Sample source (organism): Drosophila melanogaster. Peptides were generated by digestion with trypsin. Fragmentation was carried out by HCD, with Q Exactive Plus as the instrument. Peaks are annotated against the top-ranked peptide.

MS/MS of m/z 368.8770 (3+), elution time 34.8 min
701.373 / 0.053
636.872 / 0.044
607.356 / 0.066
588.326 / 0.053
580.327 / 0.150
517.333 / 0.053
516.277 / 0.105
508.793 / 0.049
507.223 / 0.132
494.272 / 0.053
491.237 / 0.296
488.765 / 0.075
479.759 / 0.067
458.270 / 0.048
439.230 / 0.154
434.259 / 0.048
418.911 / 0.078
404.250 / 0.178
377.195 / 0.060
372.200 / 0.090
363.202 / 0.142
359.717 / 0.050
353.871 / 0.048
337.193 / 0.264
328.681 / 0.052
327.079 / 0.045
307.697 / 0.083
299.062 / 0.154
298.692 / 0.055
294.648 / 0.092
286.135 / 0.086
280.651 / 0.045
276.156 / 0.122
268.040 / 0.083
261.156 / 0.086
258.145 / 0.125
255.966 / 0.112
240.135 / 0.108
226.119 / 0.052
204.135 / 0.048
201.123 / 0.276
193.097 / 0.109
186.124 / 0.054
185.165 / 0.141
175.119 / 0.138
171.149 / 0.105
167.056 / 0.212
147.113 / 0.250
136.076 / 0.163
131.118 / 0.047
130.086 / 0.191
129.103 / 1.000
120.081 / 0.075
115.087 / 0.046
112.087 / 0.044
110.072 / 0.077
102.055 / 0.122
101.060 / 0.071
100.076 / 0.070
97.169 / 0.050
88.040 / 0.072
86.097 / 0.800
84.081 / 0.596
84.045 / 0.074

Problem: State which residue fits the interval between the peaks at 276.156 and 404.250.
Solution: The gap amounts to 128.094; the matching residue is lysine (K) at residue mass 128.095.

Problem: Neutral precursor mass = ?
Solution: (m/z − 1.00728) × 3 = 1103.609 Da.

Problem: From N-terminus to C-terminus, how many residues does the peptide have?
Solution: Residue count: 9.

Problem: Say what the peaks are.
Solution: 147.113 is y1 +K, 276.156 is y2 +E, 404.250 is y3 +K, 517.333 is y4 +L, 307.697 is y5++ +P, 377.195 is b3 +GYR, 491.237 is b4 +N, 294.648 is b5++ +P, 701.373 is b6 +L, 479.759 is b8++ +KE, 129.103 is y1-H2O, 130.086 is y1-NH3, 258.145 is y2-H2O, 298.692 is y5-H2O++, 434.259 is y7-NH3++, 286.135 is b5-NH3++, 193.097 is a2, 363.202 is precursor-NH3+++, 84.045 is imm(E-H2O), 84.081 is imm(K-NH3), 86.097 is imm(L/I), 102.055 is imm(E), 112.087 is imm(R-NH3), 136.076 is imm(Y)

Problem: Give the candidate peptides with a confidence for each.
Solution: GYRNPLKEK (confidence 0.99)

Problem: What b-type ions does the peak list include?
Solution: b3, b4, b5, b6 and b8.

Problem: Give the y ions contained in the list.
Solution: y1, y2, y3, y4 and y5.

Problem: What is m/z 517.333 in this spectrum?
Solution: m/z 517.333 is due to y4, that is, the last 4 residues (LKEK), charge 1+.